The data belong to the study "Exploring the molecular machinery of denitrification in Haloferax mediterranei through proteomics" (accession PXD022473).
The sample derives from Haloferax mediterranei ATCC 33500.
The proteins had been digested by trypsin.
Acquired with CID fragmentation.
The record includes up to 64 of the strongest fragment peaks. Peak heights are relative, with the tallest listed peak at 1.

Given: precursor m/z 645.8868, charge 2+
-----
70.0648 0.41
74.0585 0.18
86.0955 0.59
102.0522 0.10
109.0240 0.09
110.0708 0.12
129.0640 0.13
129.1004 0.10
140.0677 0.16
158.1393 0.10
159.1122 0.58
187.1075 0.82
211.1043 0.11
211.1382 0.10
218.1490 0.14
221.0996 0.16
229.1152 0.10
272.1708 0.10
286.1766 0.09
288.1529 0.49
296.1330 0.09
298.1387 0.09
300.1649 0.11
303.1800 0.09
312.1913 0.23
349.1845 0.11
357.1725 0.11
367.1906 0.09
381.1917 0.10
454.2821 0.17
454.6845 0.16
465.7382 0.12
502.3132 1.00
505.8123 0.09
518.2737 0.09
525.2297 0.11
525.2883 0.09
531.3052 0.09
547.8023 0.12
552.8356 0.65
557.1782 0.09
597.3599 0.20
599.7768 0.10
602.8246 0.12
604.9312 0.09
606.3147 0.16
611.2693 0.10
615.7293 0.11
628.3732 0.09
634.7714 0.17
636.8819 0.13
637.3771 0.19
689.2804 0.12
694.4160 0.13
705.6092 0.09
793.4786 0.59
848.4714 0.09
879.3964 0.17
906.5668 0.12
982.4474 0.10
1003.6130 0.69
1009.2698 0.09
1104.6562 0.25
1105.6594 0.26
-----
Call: SVTPIVSYILAK
Probability: 0.99
Chemical formula: C61H103N13O17
Mass error: -0.3 ppm
Explained intensity: 62%
Bonds covered: 6 of 11
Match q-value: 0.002
Protein's organism: Haloferax mediterranei
Annotation: 502.3132 [y9²⁺]; 187.1075 [b2]; 1003.6130 [y9]; 552.8356 [y10²⁺]; 86.0955 [imm. L/I]; 793.4786 [y7]; 159.1122 [a2]; 288.1529 [b3]; 70.0648 [imm. P]; 1105.6594 [y10 iso1]; 1104.6562 [y10]; 312.1913 [internal-TPI]; 597.3599 [b6]; 637.3771 [p-NH3²⁺]; 74.0585 [imm. T]; 218.1490 [y2]; 636.8819 [p-H2O²⁺]; 694.4160 [y6]; 906.5668 [y8]; 129.1004 [y1-H2O]; 367.1906 [b4-H2O]